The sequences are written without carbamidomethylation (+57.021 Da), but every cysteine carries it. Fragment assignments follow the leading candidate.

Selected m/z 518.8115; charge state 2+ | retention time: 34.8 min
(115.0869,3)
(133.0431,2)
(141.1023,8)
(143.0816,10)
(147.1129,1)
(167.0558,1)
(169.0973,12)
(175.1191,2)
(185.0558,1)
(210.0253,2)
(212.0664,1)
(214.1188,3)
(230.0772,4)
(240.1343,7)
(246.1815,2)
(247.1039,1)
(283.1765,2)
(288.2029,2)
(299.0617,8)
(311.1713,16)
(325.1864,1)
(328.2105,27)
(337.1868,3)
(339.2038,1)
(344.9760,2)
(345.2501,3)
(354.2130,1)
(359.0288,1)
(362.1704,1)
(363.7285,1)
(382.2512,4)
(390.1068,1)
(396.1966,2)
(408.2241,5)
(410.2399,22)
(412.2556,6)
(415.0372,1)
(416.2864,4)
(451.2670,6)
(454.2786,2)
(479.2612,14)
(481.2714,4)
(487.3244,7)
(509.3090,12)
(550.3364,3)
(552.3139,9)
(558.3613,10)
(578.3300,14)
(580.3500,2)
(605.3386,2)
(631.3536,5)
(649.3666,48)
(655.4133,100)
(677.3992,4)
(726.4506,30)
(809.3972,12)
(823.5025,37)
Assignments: 147.1129 = y1 +K; 246.1815 = y2 +V; 345.2501 = y3 +V; 416.2864 = y4 +A; 487.3244 = y5 +A; 558.3613 = y6 +A; 655.4133 = y7 +P; 328.2105 = y7 2+; 726.4506 = y8 +A; 363.7285 = y8 2+; 823.5025 = y9 +P; 412.2556 = y9 2+; 143.0816 = b2 +AA; 214.1188 = b3 +A; 311.1713 = b4 +P; 479.2612 = b6 +AP; 115.0869 = a2; 283.1765 = a4; 141.1023 = int. AP-CO; 169.0973 = int. AP; 240.1343 = int. AAP; 337.1868 = int. APAP; 408.2241 = int. PAPAA; 410.2399 = int. PAAAV; 509.3090 = int. PAAAVV
Putative IDs:
- AAAPAPAAAVVK [99%]
Elemental formula: C47H81N13O13
Matched intensity: 69%
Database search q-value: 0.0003
Protein match: Uncharacterized protein (CHLRE_03g167101v5, A0A2K3DWT3)
Species: Chlamydomonas reinhardtii
Measured neutral mass: 1035.608 Da
Apparently also in the isolation window: DNCPTYLR (2+), giving 175.1191 = y1; 230.0772 = b2; 288.2029 = y2; 390.1068 = b3; 451.2670 = y3; 552.3139 = y4; 649.3666 = y5; 809.3972 = y6

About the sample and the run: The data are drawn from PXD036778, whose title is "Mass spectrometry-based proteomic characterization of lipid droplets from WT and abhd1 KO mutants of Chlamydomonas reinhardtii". Species sampled: Chlamydomonas reinhardtii. Recorded for this sample: material: isolated lipid droplets; treatment: nitrogen starvation; genotype: abhd1-1 knockout. For digestion, trypsin was used. The instrument used was Q Exactive HF.